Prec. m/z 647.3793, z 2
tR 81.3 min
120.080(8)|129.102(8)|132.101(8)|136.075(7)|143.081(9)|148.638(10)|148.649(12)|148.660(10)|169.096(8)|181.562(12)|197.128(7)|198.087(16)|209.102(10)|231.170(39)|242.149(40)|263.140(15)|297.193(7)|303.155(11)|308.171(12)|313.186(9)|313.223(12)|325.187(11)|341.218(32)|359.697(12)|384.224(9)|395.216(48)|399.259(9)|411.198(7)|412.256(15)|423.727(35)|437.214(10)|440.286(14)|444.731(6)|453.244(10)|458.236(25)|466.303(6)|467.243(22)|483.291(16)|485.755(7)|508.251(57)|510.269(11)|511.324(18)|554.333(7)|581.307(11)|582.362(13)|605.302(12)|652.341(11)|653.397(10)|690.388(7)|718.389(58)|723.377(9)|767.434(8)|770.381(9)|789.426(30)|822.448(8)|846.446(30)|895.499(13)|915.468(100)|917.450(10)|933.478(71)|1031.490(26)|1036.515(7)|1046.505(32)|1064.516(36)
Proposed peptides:
1. AAVVVAAAGGAGPAVL, probability 0.99
Mods: none
Chemical formula: C58H100N16O17
Bonds covered: 11 of 15
Taxon: Homo sapiens
Measured neutral mass: 1292.744 Da
Order not shown by the fragments: A11-G12, P13-A14
Fragment assignments:
120.080(8) unknown|129.102(8) unknown|132.101(8) y1|136.075(7) unknown|143.081(9) b2|148.638(10) unknown|148.649(12) unknown|148.660(10) unknown|169.096(8) unknown|181.562(12) unknown|197.128(7) unknown|198.087(16) unknown|209.102(10) unknown|231.170(39) y2|242.149(40) b3|263.140(15) unknown|297.193(7) unknown|303.155(11) unknown|308.171(12) unknown|313.186(9) unknown|313.223(12) a4|325.187(11) unknown|341.218(32) b4|359.697(12) unknown|384.224(9) unknown|395.216(48) unknown|399.259(9) y4|411.198(7) unknown|412.256(15) unknown|423.727(35) unknown|437.214(10) unknown|440.286(14) b5|444.731(6) unknown|453.244(10) unknown|458.236(25) unknown|466.303(6) unknown|467.243(22) unknown|483.291(16) unknown|485.755(7) unknown|508.251(57) unknown|510.269(11) unknown|511.324(18) b6|554.333(7) unknown|581.307(11) unknown|582.362(13) b7|605.302(12) unknown|652.341(11) unknown|653.397(10) b8|690.388(7) unknown|718.389(58) unknown|723.377(9) unknown|767.434(8) b10|770.381(9) unknown|789.426(30) unknown|822.448(8) unknown|846.446(30) unknown|895.499(13) b12|915.468(100) unknown|917.450(10) unknown|933.478(71) unknown|1031.490(26) unknown|1036.515(7) unknown|1046.505(32) unknown|1064.516(36) unknown

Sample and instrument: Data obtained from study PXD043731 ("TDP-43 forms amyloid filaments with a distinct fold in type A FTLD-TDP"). Species of origin: Homo sapiens. Digestion was done with chymotrypsin. Acquired on Orbitrap Eclipse with HCD.